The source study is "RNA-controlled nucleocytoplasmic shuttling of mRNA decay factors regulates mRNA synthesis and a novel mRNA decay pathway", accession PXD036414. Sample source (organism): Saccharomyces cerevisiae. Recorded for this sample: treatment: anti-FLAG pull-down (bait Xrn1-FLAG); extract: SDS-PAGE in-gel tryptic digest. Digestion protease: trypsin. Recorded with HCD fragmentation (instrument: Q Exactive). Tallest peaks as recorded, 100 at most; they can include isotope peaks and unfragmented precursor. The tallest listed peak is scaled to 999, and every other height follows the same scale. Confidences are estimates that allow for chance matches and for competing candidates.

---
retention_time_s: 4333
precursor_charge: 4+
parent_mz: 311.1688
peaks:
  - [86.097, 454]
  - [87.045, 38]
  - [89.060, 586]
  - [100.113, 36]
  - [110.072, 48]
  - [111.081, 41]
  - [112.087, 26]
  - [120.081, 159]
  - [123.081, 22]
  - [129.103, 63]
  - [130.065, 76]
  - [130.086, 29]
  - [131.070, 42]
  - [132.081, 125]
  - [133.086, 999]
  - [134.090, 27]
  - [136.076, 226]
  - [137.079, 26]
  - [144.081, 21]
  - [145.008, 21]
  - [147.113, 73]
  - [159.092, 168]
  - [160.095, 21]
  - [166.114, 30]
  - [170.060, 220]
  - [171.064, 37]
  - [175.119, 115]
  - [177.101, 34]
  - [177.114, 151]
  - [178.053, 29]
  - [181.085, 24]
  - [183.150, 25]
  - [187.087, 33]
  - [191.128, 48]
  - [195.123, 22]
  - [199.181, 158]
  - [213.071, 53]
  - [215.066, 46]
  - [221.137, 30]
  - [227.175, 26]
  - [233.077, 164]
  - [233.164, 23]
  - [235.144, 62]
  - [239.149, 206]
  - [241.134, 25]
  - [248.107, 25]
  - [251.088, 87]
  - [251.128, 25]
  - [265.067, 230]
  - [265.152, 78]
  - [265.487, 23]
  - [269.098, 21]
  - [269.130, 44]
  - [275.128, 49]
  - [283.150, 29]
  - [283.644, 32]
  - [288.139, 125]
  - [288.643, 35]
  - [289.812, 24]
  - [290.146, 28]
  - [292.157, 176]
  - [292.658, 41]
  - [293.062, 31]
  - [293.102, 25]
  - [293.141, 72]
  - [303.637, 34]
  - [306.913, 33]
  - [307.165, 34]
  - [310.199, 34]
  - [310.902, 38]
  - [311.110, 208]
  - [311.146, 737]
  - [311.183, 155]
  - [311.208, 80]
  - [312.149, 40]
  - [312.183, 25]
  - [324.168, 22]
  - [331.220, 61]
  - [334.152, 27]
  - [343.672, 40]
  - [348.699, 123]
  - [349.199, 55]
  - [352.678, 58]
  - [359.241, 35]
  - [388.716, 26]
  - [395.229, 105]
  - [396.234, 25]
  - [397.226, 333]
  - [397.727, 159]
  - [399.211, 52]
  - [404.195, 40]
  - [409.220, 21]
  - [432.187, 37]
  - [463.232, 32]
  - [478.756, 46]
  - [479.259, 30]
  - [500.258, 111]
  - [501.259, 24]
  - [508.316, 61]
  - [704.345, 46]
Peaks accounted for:
175.119: y1+ +R
331.220: y2+ +R
166.114: y2++
292.157: y4++ +HD
348.699: y5++ +L
397.226: y6++ +P
265.152: y6+++
478.756: y7++ +Y
283.150: y4-H2O++
283.644: y4-NH3++
388.716: y6-NH3++
306.913: parent-NH3++++
463.232: PLHD internal
86.097: Imm-L/I
110.072: Imm-H
112.087: Imm-R-NH3
136.076: Imm-Y
159.092: Imm-W
137.079: Imm-Y 13C
160.095: Imm-W 13C
265.487: y6+++ 13C
292.658: y4++ 13C
307.165: parent-NH3++++ 13C
349.199: y5++ 13C
397.727: y6++ 13C
479.259: y7++ 13C
Plausible peptides: {"WVYPLHDRR": "firm, 99%"}
Chemical formula: C58H84N18O13
Monoisotopic mass: 1240.6465 Da
Precursor mass error: -0.3 ppm
Explained intensity: 27%
Neutral mass: 1240.646 Da
Stretches of unproven order: W1-V2, H6-D7